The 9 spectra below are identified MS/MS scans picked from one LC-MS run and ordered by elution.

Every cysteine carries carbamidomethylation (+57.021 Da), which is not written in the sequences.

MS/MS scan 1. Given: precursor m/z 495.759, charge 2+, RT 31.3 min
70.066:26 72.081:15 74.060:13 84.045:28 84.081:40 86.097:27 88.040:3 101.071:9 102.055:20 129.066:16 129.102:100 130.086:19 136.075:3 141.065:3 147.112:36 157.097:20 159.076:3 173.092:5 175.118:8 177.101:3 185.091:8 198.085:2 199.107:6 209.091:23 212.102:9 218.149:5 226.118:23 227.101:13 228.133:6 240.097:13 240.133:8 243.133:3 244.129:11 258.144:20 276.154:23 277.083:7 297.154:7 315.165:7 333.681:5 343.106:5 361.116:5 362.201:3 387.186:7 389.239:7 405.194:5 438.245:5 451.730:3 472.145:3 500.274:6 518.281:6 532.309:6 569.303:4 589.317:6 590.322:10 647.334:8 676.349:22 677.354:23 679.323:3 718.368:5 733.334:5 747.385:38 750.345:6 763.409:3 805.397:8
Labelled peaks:
y1-H2O 129.102
K-NH3 immonium 84.081
y7 747.385
y1 147.112
E-H2O immonium 84.045
L/I immonium 86.097
y2 276.154
b2-H2O 226.118
y6 676.349
E immonium 102.055
y2-H2O 258.144
y1-NH3 130.086
b2-NH3 227.101
b2 244.129
b3 315.165
y3-H2O 387.186
b3-H2O 297.154
y4-H2O 500.274
y5 589.317
y4 518.281
y3 405.194
y8^2 438.245
a1 88.040
Peptide call: DKASALEEK, probability 99%
Theoretical neutral mass: 989.5029 Da
Matched intensity: 59%

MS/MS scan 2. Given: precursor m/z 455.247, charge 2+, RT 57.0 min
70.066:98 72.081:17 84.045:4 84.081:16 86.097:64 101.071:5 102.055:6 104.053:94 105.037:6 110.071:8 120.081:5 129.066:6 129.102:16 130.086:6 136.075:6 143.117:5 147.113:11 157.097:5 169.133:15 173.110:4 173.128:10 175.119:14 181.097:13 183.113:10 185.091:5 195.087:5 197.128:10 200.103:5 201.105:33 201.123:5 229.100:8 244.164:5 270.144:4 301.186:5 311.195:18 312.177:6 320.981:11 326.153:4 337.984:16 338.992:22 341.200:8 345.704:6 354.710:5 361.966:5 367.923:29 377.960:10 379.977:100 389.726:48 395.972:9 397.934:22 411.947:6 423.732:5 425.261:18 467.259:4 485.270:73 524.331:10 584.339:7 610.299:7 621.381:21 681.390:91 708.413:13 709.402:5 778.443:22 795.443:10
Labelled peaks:
P immonium 70.066
M immonium 104.053
y7 681.390
y5 485.270
y8^2 389.726
a2 201.105
y8 778.443
V immonium 72.081
y1-H2O 129.102
K-NH3 immonium 84.081
internal-PV-CO 169.133
y1 147.113
internal-PV 197.128
b2 229.100
y7^2 341.200
y6 584.339
y1-NH3 130.086
y2 244.164
internal-PS-CO 157.097
internal-PS 185.091
y3 301.186
b3 326.153
y5-H2O 467.259
Peptide call: MPPVPSGPK, probability 99%
Theoretical neutral mass: 908.4790 Da
Matched intensity: 53%

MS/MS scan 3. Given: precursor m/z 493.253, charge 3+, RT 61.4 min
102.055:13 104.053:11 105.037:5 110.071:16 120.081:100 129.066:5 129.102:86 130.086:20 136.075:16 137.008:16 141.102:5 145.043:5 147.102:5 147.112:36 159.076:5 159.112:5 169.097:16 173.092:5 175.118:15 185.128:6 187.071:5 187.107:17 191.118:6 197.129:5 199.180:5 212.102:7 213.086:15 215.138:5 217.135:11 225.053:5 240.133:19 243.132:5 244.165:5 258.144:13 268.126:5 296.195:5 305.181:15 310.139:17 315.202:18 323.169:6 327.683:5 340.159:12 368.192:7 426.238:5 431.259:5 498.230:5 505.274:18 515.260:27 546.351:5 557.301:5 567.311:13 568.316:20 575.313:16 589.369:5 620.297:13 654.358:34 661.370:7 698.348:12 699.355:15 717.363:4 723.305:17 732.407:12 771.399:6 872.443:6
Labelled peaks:
F immonium 120.081
y1-H2O 129.102
y1 147.112
y6 654.358
b5 515.260
y1-NH3 130.086
internal-PAA 240.133
y3 315.202
internal-PPD 310.139
internal-PNQ 340.159
a2 217.135
internal-PAAQ 368.192
internal-QPP 323.169
y6^2 327.683
y5 557.301
y4-NH3 426.238
b5-NH3 498.230
Peptide call: FPAAQPPDPNQPAK, probability 90%
Theoretical neutral mass: 1476.7361 Da
Matched intensity: 49%

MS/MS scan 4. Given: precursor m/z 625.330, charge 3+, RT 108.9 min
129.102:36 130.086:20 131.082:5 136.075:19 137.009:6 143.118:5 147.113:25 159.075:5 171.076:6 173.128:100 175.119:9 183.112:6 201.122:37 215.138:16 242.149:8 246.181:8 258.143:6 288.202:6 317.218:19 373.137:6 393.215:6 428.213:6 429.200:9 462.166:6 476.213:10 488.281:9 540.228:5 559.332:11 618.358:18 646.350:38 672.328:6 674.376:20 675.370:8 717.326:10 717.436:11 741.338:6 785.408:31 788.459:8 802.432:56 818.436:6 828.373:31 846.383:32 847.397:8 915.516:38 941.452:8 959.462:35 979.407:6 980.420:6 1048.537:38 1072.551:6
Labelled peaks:
internal-SL-CO 173.128
y7 802.432
y8 915.516
internal-SL 201.122
y1-H2O 129.102
b9 959.462
b8 846.383
y7-NH3 785.408
b8-H2O 828.373
y1 147.113
y1-NH3 130.086
y6 674.376
y3 317.218
b4-NH3 429.200
y2 246.181
internal-IQ 242.149
b9-H2O 941.452
b7-H2O 741.338
internal-QDE 373.137
internal-SL-H2O 183.112
b6 672.328
b2 258.143
b4-H2O 428.213
b10 1072.551
Peptide call: KETSPESSLIQDEIAVK, probability 99%
Theoretical neutral mass: 1872.9680 Da
Matched intensity: 66%

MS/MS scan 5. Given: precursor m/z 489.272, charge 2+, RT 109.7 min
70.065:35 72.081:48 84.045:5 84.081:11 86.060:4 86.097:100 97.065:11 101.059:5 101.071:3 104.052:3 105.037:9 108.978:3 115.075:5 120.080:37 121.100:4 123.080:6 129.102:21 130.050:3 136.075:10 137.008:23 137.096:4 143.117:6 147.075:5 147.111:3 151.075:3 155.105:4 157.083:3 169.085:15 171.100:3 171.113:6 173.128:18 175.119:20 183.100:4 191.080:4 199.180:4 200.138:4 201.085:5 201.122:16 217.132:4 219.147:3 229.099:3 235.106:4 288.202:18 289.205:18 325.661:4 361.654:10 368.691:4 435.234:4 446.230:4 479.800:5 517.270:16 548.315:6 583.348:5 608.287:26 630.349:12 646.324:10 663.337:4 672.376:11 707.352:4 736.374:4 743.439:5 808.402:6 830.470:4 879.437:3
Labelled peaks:
L/I immonium 86.097
F immonium 120.080
y1 175.119
y5 517.270
y6 630.349
y7 743.439
E-H2O immonium 84.045
y8 830.470
b2 235.106
y4 446.230
Peptide call: FSLLAAAER, probability 99%
Theoretical neutral mass: 976.5342 Da
Matched intensity: 31%

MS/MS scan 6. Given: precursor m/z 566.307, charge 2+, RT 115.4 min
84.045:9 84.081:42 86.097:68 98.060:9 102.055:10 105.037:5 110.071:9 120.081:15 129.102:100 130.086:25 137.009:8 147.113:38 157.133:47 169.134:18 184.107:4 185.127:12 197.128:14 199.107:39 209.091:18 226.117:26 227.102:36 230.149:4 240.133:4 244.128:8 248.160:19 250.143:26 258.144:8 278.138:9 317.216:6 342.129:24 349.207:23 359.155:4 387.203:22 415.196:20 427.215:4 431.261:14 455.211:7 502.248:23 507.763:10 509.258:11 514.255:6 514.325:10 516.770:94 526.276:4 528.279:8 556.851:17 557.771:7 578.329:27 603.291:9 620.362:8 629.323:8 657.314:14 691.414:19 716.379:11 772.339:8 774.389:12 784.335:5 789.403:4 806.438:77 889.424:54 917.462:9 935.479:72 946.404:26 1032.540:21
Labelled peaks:
y1-H2O 129.102
y9^2 516.770
y7 806.438
y8 935.479
L/I immonium 86.097
K-NH3 immonium 84.081
y1 147.113
y5 578.329
y1-NH3 130.086
internal-PED 342.129
y9 1032.540
y6 691.414
a2 169.134
F immonium 120.081
y4 431.261
b2 197.128
y9-H2O^2 507.763
E immonium 102.055
E-H2O immonium 84.045
y8-H2O 917.462
internal-PEDL 455.211
y3 317.216
y7-NH3 789.403
Peptide call: VPEDLFNGLK, probability 99%
Theoretical neutral mass: 1130.5972 Da
Matched intensity: 54%

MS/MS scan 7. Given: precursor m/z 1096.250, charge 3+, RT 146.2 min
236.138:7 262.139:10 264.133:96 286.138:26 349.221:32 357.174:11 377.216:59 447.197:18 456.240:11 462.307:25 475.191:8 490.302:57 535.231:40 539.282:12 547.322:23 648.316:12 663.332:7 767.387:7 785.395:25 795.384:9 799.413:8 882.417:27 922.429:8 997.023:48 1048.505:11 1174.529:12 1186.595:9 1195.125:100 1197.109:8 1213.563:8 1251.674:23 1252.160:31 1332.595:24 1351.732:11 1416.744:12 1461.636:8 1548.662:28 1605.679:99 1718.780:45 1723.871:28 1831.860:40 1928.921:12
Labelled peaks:
y22^2 1195.125
y18^2 997.023
b3 286.138
b8 785.395
y23^2 1251.674
b4 357.174
y25^2 1351.732
b5 456.240
y22-NH3^2 1186.595
y6 663.332
b8-H2O 767.387
Peptide call: ADVAVESLIPGLEPPVPQRLPSQTESVTSNR, probability 90%
Theoretical neutral mass: 3285.7205 Da
Matched intensity: 25%

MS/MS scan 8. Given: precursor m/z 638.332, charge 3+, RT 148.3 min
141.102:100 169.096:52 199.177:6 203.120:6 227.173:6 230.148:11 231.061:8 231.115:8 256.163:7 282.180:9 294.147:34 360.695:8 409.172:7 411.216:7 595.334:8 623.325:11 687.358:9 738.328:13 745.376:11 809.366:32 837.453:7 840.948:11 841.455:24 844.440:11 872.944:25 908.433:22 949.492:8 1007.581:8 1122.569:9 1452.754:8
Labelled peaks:
a2 141.102
b2 169.096
y2 294.147
y7 809.366
y16^2 872.944
y8 908.433
y6 738.328
internal-PALFGH 623.325
y16-CH4SO^2 840.948
y2-CH4SO 230.148
y8-CH4SO 844.440
internal-PAL 282.180
y10 1122.569
y3 409.172
Peptide call: APPALFGHTLVASLEDM(ox)K, probability 90%
Theoretical neutral mass: 1911.9764 Da
Matched intensity: 71%

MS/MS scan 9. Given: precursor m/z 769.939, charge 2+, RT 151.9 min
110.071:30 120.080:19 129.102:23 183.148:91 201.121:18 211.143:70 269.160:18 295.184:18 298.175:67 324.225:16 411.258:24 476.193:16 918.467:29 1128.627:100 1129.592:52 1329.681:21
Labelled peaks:
y10 1128.627
a2 183.148
b2 211.143
internal-PLS 298.175
y8 918.467
b4 411.258
y1-H2O 129.102
y2-NH3 201.121
b3 324.225
Peptide call: LPLSPIITLEEDAK, probability 90%
Theoretical neutral mass: 1537.8603 Da
Matched intensity: 72%

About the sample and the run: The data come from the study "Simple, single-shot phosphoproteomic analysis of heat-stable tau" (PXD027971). The study's record names Macaca mulatta and Rattus norvegicus. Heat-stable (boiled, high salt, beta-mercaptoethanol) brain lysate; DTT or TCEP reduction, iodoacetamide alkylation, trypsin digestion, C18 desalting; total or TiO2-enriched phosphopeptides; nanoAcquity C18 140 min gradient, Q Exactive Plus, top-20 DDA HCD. The sample: material: dorsolateral prefrontal cortex; time: 19.5 years of age; age group: aged, low tau phosphorylation; extract: heat-stable fraction, total lysate (unenriched). Cleaved with trypsin.